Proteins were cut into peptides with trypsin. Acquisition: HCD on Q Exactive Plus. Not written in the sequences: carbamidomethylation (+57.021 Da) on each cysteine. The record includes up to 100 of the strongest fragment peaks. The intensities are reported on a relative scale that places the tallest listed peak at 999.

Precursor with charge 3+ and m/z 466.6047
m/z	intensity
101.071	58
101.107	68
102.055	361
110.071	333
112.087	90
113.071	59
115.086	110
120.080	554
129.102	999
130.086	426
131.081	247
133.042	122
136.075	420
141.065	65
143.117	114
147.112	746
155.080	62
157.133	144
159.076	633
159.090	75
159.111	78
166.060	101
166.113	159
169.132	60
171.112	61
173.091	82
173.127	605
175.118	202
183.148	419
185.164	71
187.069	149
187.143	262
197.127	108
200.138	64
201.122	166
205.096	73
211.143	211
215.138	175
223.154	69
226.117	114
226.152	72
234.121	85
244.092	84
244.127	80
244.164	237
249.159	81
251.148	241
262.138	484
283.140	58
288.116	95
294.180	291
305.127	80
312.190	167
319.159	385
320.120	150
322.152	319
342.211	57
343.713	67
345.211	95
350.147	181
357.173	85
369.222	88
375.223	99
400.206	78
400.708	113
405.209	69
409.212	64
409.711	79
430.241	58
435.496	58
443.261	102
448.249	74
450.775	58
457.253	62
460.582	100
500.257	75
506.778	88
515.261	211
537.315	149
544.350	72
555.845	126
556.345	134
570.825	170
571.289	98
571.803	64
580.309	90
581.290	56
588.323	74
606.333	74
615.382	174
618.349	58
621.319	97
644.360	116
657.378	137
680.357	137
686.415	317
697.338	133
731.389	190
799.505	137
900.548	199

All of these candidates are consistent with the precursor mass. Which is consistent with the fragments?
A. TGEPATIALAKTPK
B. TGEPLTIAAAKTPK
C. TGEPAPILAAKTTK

Choice B, TGEPLTIAAAKTPK.

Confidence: 0.99
Matched peaks:
147.112 y1
244.164 y2
345.211 y3
544.350 y5
615.382 y6
686.415 y7
343.713 y7(2+)
799.505 y8
900.548 y9
450.775 y9(2+)
555.845 y11(2+)
159.076 b2
288.116 b3
129.102 y1-H2O
130.086 y1-NH3
226.152 y2-H2O
141.065 b2-H2O
581.290 b6-H2O
131.081 a2
294.180 internal-PLT-H2O
312.190 internal-PLT
342.211 internal-AAAK
101.107 imm K
102.055 imm E
556.345 y11(2+) 13C